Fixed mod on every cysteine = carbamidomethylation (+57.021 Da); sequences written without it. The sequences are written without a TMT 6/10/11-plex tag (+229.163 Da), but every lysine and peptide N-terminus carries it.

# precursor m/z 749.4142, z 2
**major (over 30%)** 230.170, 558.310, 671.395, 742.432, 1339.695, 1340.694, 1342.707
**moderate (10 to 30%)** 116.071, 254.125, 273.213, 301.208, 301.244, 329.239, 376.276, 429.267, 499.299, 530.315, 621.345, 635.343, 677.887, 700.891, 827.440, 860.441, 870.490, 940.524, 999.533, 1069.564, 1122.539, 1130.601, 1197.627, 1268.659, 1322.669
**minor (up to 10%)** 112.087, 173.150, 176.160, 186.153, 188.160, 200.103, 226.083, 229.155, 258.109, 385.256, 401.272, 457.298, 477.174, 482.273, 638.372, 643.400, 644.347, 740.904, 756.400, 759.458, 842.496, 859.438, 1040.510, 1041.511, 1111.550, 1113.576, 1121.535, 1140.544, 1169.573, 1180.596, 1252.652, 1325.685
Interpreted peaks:
ion	m/z
imm(R-NH3)	112.09
y_1	116.07
internal AQ	200.10
y_2	229.16
tag ion	230.17
internal QE	258.11
a_1	273.21
b_1	301.21
y_3	385.26
a_2	401.27
b_2	429.27
y_4-NH3	482.27
y_4	499.30
a_3	530.32
b_3	558.31
b_9²⁺	635.34
a_4	643.40
b_4	671.40
prec-NH3²⁺	740.90
b_5	742.43
y_6	756.40
y_7	827.44
a_6	842.50
b_6	870.49
y_8	940.52
b_7	999.53
y_9	1069.56
b_8	1113.58
y_10-NH3	1180.60
y_10	1197.63
b_9-NH3	1252.65
Best hit: AQEIAQENRLP
Reliability: 99%
Modified residues: only the fixed ones; Molecular formula: C61[13C]4H109N18[15N]O21; Calculated monoisotopic mass: 1496.8150 Da; Bonds covered: 10 of 10; Protein's organism: Drosophila melanogaster; Neutral mass: 1496.814 Da

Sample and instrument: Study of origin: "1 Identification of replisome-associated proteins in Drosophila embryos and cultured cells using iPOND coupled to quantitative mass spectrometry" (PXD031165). In terms of species, the sample is from Drosophila melanogaster. Sample conditions: extract: iPOND streptavidin pull-down of EdU-labelled nascent chromatin; multiplexed conditions: EdU pulse and thymidine chase replicates. The proteins had been digested by trypsin. Peptides were fragmented with HCD.